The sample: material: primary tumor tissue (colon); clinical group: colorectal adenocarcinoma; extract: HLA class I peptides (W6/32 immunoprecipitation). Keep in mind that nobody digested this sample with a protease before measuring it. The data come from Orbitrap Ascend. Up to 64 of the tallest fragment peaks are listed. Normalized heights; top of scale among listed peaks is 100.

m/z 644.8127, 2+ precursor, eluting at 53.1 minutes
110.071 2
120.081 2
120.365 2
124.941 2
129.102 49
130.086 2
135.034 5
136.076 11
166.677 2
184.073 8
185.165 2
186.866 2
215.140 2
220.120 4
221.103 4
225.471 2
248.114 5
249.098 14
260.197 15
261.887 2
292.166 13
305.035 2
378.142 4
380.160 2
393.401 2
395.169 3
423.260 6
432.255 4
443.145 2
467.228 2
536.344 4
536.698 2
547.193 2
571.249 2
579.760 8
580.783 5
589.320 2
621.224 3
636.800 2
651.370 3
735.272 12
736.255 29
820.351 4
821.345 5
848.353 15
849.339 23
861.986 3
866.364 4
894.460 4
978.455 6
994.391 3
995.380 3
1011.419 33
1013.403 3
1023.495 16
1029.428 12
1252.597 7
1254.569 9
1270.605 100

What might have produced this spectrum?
{"QHENEDIYKL": "99%"}

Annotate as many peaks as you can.
110.071: imm H, 136.076: imm Y, 248.114: b2-H2O, 249.098: b2-NH3, 260.197: y2, 292.166: int(YK), 378.142: b3-NH3, 395.169: b3, 423.260: y3, 536.344: y4, 580.783: y9++, 621.224: b5-NH3, 651.370: y5, 735.272: b6-H2O, 736.255: b6-NH3, 848.353: b7-H2O, 849.339: b7-NH3, 866.364: b7, 894.460: y7, 1011.419: b8-H2O, 1023.495: y8, 1029.428: b8

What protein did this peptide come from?
Importin subunit alpha-4 (KPNA3, O00505), residues 467 to 476.

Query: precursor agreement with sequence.
The theoretical value, m/z 644.8120, yields a relative error of +1.0 ppm.

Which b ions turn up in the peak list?
b3, b7 and b8.